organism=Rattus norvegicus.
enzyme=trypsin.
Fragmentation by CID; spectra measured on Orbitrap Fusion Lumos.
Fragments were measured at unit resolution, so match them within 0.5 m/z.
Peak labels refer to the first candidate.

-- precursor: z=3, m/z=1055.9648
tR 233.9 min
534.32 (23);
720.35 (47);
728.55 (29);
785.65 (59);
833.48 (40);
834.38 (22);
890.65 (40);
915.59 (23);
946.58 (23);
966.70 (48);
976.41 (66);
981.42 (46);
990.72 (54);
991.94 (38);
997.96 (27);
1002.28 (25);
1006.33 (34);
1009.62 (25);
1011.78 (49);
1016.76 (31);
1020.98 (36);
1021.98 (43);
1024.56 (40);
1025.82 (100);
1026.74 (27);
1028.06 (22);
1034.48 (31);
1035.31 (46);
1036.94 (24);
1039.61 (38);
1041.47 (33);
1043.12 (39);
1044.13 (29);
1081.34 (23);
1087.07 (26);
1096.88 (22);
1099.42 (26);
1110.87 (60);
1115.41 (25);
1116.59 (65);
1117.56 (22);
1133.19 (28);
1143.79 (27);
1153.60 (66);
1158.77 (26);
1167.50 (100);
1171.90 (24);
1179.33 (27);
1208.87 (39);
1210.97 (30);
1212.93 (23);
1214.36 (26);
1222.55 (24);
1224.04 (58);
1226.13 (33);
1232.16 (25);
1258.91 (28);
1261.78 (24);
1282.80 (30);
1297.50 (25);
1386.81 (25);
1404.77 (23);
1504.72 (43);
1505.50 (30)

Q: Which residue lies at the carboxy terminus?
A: Lysine, i.e. K.

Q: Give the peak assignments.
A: y3 = 534.32, y5 = 720.35, y6 = 833.48, y7 = 946.58, y9 = 1116.59, y12 = 1386.81, y16 2+ = 1034.48, y22 2+ = 1297.50, y24 2+ = 1404.77, b10 2+ = 728.55, b11 2+ = 785.65, b13 2+ = 890.65, b15 2+ = 976.41, b16 2+ = 1025.82, b18 2+ = 1110.87, b19 2+ = 1167.50, b20 2+ = 1224.04, y6 isotope = 834.38, y9 isotope = 1117.56

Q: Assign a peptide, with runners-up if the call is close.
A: [+229.1629]-ELTGLGNALK[+229.1629]NPLGNVGLLIGEASK[+229.1629] (confident)